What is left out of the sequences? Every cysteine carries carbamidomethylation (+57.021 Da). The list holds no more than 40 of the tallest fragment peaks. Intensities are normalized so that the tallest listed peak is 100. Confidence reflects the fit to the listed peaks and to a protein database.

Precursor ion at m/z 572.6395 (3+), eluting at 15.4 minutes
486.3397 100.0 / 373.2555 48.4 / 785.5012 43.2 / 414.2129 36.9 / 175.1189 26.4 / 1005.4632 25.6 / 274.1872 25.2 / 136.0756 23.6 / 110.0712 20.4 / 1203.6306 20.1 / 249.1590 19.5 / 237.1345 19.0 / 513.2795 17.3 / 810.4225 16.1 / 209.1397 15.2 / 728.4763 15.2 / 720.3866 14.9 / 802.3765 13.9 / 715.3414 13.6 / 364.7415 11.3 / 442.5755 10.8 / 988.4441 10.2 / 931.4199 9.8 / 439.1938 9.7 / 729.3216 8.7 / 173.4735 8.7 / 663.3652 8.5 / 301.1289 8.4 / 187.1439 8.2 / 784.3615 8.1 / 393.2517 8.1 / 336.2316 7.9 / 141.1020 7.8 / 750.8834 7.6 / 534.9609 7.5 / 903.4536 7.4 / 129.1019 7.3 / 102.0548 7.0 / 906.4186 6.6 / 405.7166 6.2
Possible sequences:
  LYHVSDSEGK(+114.04)LVVR - confident, 99%
Chemical formula: C75H122N22O24; Calculated mass: 1714.9002 Da; Error: -2.1 ppm; Share of listed intensity explained: 79%; Bond coverage: 11 of 13; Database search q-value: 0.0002; Protein match: Villin-1 (Vil1, Q62468); Location: 255-268; Taxon: Mus musculus; Residues whose order the peaks leave open: L1-Y2, S5-D6
Marked peaks:
486.3397 100.0 y4 / 373.2555 48.4 y3 / 785.5012 43.2 y6 / 414.2129 36.9 b3 / 175.1189 26.4 y1 / 1005.4632 25.6 unknown / 274.1872 25.2 y2 / 136.0756 23.6 immonium Y / 110.0712 20.4 immonium H / 1203.6306 20.1 y10 / 249.1590 19.5 a2 / 237.1345 19.0 int(HV) / 513.2795 17.3 b4 / 810.4225 16.1 unknown / 209.1397 15.2 int(HV-CO) / 728.4763 15.2 y5 / 720.3866 14.9 y12 2+ / 802.3765 13.9 b7 / 715.3414 13.6 b6 / 364.7415 11.3 y5 2+ / 442.5755 10.8 unknown / 988.4441 10.2 b9 / 931.4199 9.8 b8 / 439.1938 9.7 int(HVSD) / 729.3216 8.7 unknown / 173.4735 8.7 unknown / 663.3652 8.5 unknown / 301.1289 8.4 int(YH) / 187.1439 8.2 unknown / 784.3615 8.1 b7-H2O / 393.2517 8.1 y6 2+ / 336.2316 7.9 unknown / 141.1020 7.8 unknown / 750.8834 7.6 unknown / 534.9609 7.5 unknown / 903.4536 7.4 unknown / 129.1019 7.3 unknown / 102.0548 7.0 immonium E / 906.4186 6.6 unknown / 405.7166 6.2 unknown

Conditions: Source species: Mus musculus. Recorded for this sample: material: liver tissue; health: hepatocellular carcinoma. Protein cleavage by trypsin. Instrument and fragmentation method: Orbitrap Fusion, HCD.